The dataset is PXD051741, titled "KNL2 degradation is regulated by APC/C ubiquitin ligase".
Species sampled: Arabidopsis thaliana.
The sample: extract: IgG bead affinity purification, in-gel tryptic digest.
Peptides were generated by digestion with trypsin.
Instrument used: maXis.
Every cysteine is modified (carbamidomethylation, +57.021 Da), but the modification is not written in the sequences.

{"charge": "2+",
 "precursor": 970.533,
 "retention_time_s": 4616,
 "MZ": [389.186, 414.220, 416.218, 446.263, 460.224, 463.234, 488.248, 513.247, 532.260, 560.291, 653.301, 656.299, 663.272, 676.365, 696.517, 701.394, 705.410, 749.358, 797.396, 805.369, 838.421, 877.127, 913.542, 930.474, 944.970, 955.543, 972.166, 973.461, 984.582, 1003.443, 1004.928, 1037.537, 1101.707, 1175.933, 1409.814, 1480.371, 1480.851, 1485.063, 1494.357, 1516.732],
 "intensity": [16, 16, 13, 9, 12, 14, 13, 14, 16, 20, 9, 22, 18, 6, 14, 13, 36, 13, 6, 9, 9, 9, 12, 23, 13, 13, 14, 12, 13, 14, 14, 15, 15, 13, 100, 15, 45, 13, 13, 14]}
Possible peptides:
1. MNTIAPNLTALVGELVGAR (prob. 90%)
Modified residues: none; Bonds covered: 5 of 18; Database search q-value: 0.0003; Measured neutral mass: 1939.051 Da; Order taken from the database: M1-I4, P6-T9, L11-V12, G13-R19
Ions assigned: 1409.81 y14 | 1480.85 y15 | 705.41 y14++ | 513.25 b5-H2O | 701.39 y7 | 984.58 y10 | 460.22 b4 | 913.54 y9 | 838.42 b8-NH3